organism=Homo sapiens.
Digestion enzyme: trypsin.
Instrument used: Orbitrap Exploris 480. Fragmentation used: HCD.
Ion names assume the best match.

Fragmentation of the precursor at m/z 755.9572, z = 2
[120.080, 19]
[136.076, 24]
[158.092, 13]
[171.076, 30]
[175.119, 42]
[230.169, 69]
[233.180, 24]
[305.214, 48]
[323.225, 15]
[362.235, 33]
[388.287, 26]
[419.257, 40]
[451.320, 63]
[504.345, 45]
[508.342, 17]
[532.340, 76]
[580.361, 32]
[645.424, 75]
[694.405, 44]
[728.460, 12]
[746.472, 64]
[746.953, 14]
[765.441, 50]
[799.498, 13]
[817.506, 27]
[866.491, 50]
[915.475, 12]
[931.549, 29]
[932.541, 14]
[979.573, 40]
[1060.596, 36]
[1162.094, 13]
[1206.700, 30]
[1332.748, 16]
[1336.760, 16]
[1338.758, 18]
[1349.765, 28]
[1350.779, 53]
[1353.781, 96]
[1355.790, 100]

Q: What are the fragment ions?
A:
532.340	b2
645.424	b3
451.320	y1
866.491	y5
305.214	tag ion
504.345	a2
419.257	b1
979.573	y6
1060.596	b7
746.953	p-H2O++
932.541	b6

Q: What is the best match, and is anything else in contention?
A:
1. [TMTpro]-NILAESQK[TMTpro] - 95%

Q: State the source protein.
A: Myosin light chain kinase 2, skeletal/cardiac muscle (MYLK2, Q9H1R3), residues 198 to 205.